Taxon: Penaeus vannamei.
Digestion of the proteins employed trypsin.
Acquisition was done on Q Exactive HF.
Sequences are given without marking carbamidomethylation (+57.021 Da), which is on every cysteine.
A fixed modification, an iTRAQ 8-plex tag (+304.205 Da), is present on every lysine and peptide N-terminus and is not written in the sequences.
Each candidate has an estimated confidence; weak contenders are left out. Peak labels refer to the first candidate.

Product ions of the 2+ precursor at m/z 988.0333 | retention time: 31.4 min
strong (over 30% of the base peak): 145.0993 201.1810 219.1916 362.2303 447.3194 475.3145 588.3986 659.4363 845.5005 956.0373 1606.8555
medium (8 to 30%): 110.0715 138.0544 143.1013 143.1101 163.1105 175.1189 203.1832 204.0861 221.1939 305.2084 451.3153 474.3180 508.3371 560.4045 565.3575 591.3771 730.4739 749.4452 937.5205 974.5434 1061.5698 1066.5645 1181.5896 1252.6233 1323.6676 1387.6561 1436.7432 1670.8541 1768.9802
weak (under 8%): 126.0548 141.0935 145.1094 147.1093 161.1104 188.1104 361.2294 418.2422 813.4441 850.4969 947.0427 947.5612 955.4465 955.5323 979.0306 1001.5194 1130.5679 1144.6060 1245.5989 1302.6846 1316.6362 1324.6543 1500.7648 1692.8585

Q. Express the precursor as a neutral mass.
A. 1974.052 Da, which is the difference m/z − 1.00728 multiplied by 2.

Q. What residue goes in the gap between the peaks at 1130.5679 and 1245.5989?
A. The observed gap, 115.0310, agrees with the residue mass of aspartate (D), 115.0269.

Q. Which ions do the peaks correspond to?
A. 451.3153 [y(1)+ +K], 508.3371 [y(2)+ +G], 813.4441 [y(5)+ +GTM(+15.99)], 1001.5194 [y(7)+ +ST], 1130.5679 [y(8)+ +E], 1245.5989 [y(9)+ +D], 1316.6362 [y(10)+ +A], 1387.6561 [y(11)+ +A], 1500.7648 [y(12)+ +L], 362.2303 [b(1)+ +G], 475.3145 [b(2)+ +I], 588.3986 [b(3)+ +L], 659.4363 [b(4)+ +A], 730.4739 [b(5)+ +A], 845.5005 [b(6)+ +D], 974.5434 [b(7)+ +E], 1061.5698 [b(8)+ +S], 591.3771 [y(3)-CH4SO+], 749.4452 [y(5)-CH4SO+], 937.5205 [y(7)-CH4SO+], 1066.5645 [y(8)-CH4SO+], 1181.5896 [y(9)-CH4SO+], 1252.6233 [y(10)-CH4SO+], 1323.6676 [y(11)-CH4SO+], 1436.7432 [y(12)-CH4SO+], 1144.6060 [b(9)-H2O+], 1302.6846 [b(11)-H2O+], 447.3194 [a(2)+], 560.4045 [a(3)+], 956.0373 [p-CH4SO++], 979.0306 [p-H2O++]

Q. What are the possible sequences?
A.
1. GILAADESTGTM(+15.99)GK - 0.99

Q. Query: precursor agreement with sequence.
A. Referenced to the computed m/z of 988.0349, the error is -1.7 ppm.

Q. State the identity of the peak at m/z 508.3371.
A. m/z 508.3371 is identified as y(2)+, representing the last 2 residues (GK), charge 1+.

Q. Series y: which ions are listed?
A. y1, y2, y5, y7, y8, y9, y10, y11 and y12.

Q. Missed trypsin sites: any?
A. Count: 0.